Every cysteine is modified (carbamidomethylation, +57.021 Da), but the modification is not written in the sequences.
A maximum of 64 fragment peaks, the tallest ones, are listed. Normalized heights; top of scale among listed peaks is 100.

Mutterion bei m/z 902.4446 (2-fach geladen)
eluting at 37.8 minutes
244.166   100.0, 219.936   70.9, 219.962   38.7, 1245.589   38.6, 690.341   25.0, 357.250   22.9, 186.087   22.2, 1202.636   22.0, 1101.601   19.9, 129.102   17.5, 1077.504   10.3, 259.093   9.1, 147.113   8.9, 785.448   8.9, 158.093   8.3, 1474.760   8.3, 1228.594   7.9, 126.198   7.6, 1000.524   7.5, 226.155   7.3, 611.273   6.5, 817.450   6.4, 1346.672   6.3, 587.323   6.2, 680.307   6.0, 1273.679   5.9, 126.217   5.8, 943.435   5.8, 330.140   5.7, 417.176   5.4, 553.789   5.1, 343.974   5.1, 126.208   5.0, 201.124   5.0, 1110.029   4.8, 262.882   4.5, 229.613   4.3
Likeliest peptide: NAGSSNATTNTNNTVIPK (99%)
PTMs: none | Chemical formula: C72H122N24O30 | Monoisotopic mass: 1802.8759 Da | Backbone bonds with an ion: 11 of 17 | Organism: Drosophila melanogaster
Fragment matches: 147.113 -> y1 +K; 244.166 -> y2 +P; 357.250 -> y3 +I; 785.448 -> y7; 1000.524 -> y9 +NT; 1101.601 -> y10 +T; 1202.636 -> y11 +T; 1273.679 -> y12 +A; 1474.760 -> y14 +SN; 186.087 -> b2 +NA; 330.140 -> b4 +GS; 417.176 -> b5 +S; 129.102 -> y1-H2O; 226.155 -> y2-H2O; 158.093 -> a2; 201.124 -> TV internal

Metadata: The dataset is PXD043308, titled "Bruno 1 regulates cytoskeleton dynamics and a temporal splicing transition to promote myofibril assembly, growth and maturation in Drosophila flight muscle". Origin (species): Drosophila melanogaster. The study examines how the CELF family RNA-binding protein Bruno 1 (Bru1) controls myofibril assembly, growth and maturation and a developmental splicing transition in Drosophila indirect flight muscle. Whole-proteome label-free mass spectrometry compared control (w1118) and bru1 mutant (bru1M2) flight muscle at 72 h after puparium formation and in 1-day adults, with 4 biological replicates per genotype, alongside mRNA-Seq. Conditions of this sample: material: flight muscle. Proteins were cut into peptides with trypsin. Fragmentation by HCD; spectra measured on Q Exactive HF.